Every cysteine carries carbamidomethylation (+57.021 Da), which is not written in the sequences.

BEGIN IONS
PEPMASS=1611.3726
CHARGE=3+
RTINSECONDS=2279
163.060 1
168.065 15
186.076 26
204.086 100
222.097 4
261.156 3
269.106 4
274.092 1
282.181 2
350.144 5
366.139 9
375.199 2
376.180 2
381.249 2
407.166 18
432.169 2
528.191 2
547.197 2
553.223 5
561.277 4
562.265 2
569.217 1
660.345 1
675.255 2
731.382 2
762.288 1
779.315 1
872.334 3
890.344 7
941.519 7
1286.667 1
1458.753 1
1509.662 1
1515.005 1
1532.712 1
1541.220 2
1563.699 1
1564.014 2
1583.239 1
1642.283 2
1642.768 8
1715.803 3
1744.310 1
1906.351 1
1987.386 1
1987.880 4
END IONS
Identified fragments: none
Putative peptide: unknown

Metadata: The digesting enzyme was trypsin. Fragmented using HCD.